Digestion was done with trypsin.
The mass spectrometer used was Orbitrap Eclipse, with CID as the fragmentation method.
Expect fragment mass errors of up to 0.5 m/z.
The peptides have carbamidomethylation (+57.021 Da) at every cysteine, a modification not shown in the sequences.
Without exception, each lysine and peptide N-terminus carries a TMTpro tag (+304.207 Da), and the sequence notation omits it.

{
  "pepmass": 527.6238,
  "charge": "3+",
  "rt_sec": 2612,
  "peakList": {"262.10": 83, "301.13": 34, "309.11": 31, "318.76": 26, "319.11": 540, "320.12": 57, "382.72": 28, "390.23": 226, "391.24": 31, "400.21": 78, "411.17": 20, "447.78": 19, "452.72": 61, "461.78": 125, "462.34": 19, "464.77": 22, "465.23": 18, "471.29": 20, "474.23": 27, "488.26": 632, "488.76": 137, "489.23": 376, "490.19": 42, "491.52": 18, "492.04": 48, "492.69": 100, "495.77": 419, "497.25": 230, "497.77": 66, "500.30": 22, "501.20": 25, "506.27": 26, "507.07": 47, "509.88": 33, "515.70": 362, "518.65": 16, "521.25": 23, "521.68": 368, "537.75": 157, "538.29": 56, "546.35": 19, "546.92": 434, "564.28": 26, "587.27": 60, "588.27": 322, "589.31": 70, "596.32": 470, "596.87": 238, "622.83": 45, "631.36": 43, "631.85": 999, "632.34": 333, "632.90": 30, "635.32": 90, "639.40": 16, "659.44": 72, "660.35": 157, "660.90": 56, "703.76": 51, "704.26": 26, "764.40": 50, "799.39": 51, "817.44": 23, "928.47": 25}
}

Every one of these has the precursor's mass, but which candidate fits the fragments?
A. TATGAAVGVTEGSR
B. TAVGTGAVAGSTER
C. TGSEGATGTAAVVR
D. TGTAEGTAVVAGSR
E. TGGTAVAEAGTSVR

Option D: TGTAEGTAVVAGSR. b and y ions matched: 6 for A, 3 for B, 3 for C, 11 for D and 2 for E.

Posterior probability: 99%
Peak assignments: b11++ at 631.85, b8-H2O++ at 488.26, y3 at 319.11, b10++ at 596.32, b9++ at 546.92, y5 at 489.23, precursor-H2O+++ at 521.68, y6 at 588.27, b8++ at 497.25, y4 at 390.23, b9-H2O++ at 537.75, b12++ at 660.35, b7++ at 461.78, b4 at 635.32, y2 at 262.10, y7 at 659.44, y6 isotope at 589.31, y9-H2O at 799.39, b5 at 764.40, y5 isotope at 490.19, y3-H2O at 301.13, y4 isotope at 391.24, b3 at 564.28, y10-H2O at 928.47, y9 at 817.44, y5-H2O at 471.29